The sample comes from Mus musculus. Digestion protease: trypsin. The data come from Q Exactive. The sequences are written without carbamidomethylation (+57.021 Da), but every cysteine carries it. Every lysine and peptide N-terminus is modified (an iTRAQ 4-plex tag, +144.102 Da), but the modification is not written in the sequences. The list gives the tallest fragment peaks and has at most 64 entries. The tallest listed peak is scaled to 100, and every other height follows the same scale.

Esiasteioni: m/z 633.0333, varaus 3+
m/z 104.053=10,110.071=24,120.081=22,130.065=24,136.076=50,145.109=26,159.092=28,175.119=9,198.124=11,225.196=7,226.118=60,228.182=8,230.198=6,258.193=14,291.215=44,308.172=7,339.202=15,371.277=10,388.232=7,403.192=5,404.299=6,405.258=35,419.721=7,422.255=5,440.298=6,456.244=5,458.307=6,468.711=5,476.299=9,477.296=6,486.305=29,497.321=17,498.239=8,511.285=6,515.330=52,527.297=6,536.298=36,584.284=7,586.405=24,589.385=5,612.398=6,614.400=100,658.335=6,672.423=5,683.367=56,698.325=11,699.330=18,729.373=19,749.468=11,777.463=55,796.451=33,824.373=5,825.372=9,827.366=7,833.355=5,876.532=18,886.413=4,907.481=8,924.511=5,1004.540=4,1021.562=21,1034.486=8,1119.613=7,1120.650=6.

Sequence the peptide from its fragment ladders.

Precursor neutral mass is 1896.078 Da (m/z 633.0333, charge state 3+).

The y ions, taken from the C-terminus, build up from water plus a proton (19.018):
y1 291.215: +272.197 = K(+144.10)
y2 405.258: +114.043 = N
y3 536.298: +131.040 = M
y4 683.367: +147.069 = F
y5 796.451: +113.084 = L/I
y6 924.511: +128.060 = Q
y7 1021.562: +97.051 = P
Final y -> MH+: 875.52 = an unresolved gap

With a proton (1.007) as the starting point, the b ladder from the N-terminus reads:
b1 258.193: +257.186 = L/I with the terminal +144.10
b2 371.277: +113.084 = L/I
b3 458.307: +87.030 = S
b4 515.330: +57.023 = G
b5 614.400: +99.070 = V
b6 777.463: +163.063 = Y
b7 876.532: +99.069 = V

Peptide match LLSGVYVPQIFMNK; calc. mass 1896.079 Da. Telling L from I takes more than these masses.

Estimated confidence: high
Ion assignments: 104.053 immonium M, 120.081 immonium F, 136.076 immonium Y, 145.109 intact tag, 198.124 int. PQ-28, 226.118 int. PQ, 230.198 a1, 258.193 b1, 291.215 y1, 339.202 int. PQI, 371.277 b2, 388.232 y2-17, 405.258 y2, 440.298 b3-18, 458.307 b3, 497.321 b4-18, 511.285 y7^2+, 515.330 b4, 536.298 y3, 586.405 a5, 614.400 b5, 683.367 y4, 749.468 a6, 777.463 b6, 796.451 y5, 876.532 b7, 907.481 y6-17, 924.511 y6, 1004.540 y7-17, 1021.562 y7